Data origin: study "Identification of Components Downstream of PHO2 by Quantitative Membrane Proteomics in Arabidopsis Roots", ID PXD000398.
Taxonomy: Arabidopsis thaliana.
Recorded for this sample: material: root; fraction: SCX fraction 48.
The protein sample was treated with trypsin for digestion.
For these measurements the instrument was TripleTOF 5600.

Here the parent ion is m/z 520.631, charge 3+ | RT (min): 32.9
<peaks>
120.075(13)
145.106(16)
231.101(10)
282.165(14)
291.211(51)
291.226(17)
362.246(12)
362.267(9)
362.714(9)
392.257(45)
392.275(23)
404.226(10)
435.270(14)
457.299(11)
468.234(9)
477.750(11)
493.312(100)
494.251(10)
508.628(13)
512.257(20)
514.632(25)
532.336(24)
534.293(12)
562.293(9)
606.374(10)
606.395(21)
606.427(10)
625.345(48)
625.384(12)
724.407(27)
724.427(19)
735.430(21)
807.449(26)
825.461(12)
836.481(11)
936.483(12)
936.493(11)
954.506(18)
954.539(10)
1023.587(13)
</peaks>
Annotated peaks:
291.211	y1 +K[+144.1021]
392.257	y2 +T
493.312	y3 +T
606.395	y4 +L
735.430	y5 +E
836.481	y6 +T
282.165	b1 +[+144.1021]-H
512.257	b3 +TE
625.345	b4 +L
724.407	b5 +V
362.714	b5 2+
825.461	b6 +T
954.506	b7 +E
477.750	b7 2+
534.293	b8 2+ +L
494.251	b3-H2O
807.449	b6-H2O
404.226	b6-H2O 2+
936.493	b7-H2O
514.632	precursor-H2O 3+
Best match: [+144.1021]-HTELVTELTTK[+144.1021]
Certainty: secure
Modifications: an iTRAQ 4-plex tag on the N-terminus and an iTRAQ 4-plex tag on K11 | Formula: C63[13C]6H118N16[15N]2O22 | Explained intensity: 65% | Backbone bonds with an ion: 9 of 10 | Order not fixed by the main ion series: T2-E3